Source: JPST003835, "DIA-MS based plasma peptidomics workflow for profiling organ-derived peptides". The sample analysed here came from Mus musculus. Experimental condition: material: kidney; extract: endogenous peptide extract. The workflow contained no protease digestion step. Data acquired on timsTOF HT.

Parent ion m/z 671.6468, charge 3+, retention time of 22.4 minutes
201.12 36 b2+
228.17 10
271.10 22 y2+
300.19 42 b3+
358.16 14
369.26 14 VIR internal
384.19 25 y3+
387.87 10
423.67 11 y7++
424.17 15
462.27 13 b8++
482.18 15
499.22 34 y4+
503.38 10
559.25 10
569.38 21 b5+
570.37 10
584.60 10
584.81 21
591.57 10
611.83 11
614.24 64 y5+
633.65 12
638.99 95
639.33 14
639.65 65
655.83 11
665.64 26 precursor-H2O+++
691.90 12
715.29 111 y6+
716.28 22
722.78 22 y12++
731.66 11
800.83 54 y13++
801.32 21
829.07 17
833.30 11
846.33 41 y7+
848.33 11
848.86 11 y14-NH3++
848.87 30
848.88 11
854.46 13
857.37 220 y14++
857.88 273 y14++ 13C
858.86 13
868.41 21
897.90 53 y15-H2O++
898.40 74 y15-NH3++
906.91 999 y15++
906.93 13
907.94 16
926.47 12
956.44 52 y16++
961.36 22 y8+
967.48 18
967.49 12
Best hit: TVVIRPQEEDMTDDLDH [almost certain]
Mods: none; Bonds covered: 13 of 16; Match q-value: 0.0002; Protein: Glycine N-acyltransferase-like protein Keg1 (Keg1, Q9DCY0); Observed mass: 2011.919 Da